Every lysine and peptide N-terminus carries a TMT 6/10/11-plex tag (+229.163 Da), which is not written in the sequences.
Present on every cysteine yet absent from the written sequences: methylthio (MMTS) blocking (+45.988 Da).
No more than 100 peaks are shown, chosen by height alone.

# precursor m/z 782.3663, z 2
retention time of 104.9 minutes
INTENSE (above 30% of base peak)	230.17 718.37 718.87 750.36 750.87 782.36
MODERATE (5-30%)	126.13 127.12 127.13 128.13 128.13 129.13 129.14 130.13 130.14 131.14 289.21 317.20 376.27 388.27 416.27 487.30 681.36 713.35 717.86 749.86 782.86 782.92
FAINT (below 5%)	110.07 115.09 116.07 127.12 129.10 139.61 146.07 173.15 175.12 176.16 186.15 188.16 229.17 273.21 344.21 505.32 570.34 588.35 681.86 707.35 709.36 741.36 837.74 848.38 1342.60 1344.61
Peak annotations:
376.27 → y_1
505.32 → y_2
317.20 → b_1
416.27 → b_2
487.30 → b_3
588.35 → y_3-CH4SO
570.34 → b_4-CH4SO
848.38 → b_6-CH4SO
289.21 → a_1
388.27 → a_2
750.36 → precursor-CH4SO++
782.36 → precursor++
230.17 → tag ion
126.13 → reporter
127.12 → reporter
127.12 → reporter
127.13 → reporter
128.13 → reporter
128.13 → reporter
129.13 → reporter
129.14 → reporter
130.13 → reporter
130.14 → reporter
131.14 → reporter
750.87 → precursor-CH4SO++ isotope
782.86 → precursor++ isotope
Proposed sequence: SVAM[Oxidation]CEM[Oxidation]EK
P(correct): 0.99
Theoretical neutral mass: 1562.7218 Da; Precursor error: -2.4 ppm; Intensity explained: 74%; Bonds covered: 5 of 8; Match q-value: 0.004; Precursor neutral mass: 1562.718 Da; Residues whose order the peaks leave open: M4-M7

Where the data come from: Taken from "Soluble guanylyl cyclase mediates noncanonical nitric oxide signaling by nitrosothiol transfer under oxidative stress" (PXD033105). Organisms in this study: Mus musculus and Rattus norvegicus. Proteolysis was carried out with trypsin. Spectrometer: Q Exactive HF.